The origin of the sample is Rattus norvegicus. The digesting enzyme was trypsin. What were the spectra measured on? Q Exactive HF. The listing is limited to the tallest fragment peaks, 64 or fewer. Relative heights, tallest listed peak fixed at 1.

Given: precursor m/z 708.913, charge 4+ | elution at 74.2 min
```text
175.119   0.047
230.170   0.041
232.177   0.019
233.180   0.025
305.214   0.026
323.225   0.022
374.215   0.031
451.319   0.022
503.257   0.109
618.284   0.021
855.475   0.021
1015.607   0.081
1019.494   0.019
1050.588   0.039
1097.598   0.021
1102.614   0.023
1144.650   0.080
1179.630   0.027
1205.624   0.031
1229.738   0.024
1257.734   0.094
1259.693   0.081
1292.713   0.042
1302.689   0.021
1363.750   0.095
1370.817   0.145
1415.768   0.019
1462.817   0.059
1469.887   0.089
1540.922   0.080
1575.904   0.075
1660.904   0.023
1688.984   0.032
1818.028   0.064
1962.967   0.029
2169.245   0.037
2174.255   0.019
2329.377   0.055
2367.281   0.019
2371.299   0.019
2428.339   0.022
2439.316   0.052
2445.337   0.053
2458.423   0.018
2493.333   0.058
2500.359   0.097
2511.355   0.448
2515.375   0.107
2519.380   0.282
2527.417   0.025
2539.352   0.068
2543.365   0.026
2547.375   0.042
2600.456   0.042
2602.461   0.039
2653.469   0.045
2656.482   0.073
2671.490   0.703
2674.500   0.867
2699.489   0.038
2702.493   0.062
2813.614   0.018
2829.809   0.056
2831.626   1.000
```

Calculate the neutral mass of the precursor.
Applying (m/z − 1.00728) × 4 yields 2831.623 Da.

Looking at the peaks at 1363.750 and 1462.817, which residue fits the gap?
Here the gap is 99.067, a match for valine (V) with its residue mass of 99.068.

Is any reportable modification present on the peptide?
Yes, modified as follows: a TMTpro tag on the N-terminus, a TMTpro tag on K2 and a TMTpro tag on K11.

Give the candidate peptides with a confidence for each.
(tmtpro)-YK(tmtpro)DEILVALEK(tmtpro)DEQAR
P(correct): 99%

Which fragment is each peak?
{"175.119": "y1+", "305.214": "intact tag", "374.215": "y3+", "503.257": "y4+", "618.284": "y5+", "1015.607": "b3+", "1050.588": "y6+", "1144.650": "b4+", "1179.630": "y7+", "1229.738": "a5+", "1257.734": "b5+", "1292.713": "y8+", "1363.750": "y9+", "1370.817": "b6+", "1462.817": "y10+", "1469.887": "b7+", "1540.922": "b8+", "1575.904": "y11+", "1688.984": "y12+", "1818.028": "y13+"}

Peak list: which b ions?
b3, b4, b5, b6, b7 and b8.

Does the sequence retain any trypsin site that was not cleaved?
2 missed, following K2 and K11.

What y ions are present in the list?
y1, y3, y4, y5, y6, y7, y8, y9, y10, y11, y12 and y13.

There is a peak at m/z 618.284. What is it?
The peak at m/z 618.284 is y5+: the last 5 residues (DEQAR), charge 1+.